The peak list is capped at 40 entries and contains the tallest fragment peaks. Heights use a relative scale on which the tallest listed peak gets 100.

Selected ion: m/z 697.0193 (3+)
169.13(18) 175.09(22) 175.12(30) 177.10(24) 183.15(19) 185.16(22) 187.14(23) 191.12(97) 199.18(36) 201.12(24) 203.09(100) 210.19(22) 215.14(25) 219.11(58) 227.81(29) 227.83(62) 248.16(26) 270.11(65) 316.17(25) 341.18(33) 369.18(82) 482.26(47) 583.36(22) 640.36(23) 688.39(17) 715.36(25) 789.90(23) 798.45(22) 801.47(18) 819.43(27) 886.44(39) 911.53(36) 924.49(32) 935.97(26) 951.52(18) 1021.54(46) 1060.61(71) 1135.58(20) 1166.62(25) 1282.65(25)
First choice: AFVNDLFFNPERYDLTK 99%
Modifications: none | Elemental formula: C98H141N23O28 | Error: +2.1 ppm | Intensity explained: 28% | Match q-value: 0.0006 | Protein match: DNA-directed RNA polymerase subunit beta (rpoB, Q46124) | Position in protein: 396-412 | Protein's organism: Campylobacter jejuni | Residues the ladder does not order: A1-F2, N4-L6, E11-L15, T16-K17
Matched peaks: y2 +TK 248.16, y7 924.49, y8 +P 1021.54, y9 +N 1135.58, y10 +F 1282.65, y11++ +F 715.36, y14++ +NDL 886.44, y15++ +V 935.97, b2 +AF 219.11, a2 191.12

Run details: Cleaved with trypsin. Instrument: Orbitrap Exploris 240.